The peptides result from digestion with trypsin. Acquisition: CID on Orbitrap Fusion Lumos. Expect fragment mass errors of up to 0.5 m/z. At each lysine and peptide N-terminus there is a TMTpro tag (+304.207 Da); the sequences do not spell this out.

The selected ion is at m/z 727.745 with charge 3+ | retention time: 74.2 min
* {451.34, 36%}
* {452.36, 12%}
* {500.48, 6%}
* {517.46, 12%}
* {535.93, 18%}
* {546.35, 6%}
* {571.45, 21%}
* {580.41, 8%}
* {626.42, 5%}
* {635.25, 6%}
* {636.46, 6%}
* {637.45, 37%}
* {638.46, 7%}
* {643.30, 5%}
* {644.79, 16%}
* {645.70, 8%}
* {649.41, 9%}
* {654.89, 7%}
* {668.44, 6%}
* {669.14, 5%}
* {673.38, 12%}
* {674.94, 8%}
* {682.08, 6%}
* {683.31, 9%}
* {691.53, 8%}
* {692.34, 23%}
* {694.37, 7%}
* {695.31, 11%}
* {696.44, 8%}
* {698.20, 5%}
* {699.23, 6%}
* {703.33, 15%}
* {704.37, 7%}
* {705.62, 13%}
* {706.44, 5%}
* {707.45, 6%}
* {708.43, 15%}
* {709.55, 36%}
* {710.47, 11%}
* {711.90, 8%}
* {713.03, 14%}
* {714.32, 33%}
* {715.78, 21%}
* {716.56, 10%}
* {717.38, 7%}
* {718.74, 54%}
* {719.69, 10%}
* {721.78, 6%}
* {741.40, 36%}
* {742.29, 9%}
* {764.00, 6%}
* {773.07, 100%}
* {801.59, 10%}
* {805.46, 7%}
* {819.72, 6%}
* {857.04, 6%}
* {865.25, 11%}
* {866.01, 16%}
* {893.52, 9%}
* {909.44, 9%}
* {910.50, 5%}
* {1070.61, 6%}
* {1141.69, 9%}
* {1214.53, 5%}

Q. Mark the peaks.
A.
y1 +K	451.34
y2 +E	580.41
y3 +G	637.45
y4 +A	708.43
y6 +GQ	893.52
b2 +IV	517.46
b9	1070.61
b9(2+)	535.93
b10 +A	1141.69
b10(2+)	571.45
b11(2+) +F	644.79
b12(2+) +G	673.38
b14(2+) +QA	773.07
b15(2+) +G	801.59
b16(2+) +E	866.01
y4-NH3	691.53
b14-H2O(2+)	764.00
y1 13C	452.36
y3 13C	638.46

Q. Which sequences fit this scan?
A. IVPGGDVGAAFGQAGEK
Match confidence: near certain, 99%

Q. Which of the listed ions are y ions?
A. y1, y2, y3, y4 and y6.

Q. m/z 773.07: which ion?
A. mz=773.07; ion=b14(2+); description=the first 14 residues (IVPGGDVGAAFGQA), charge 2+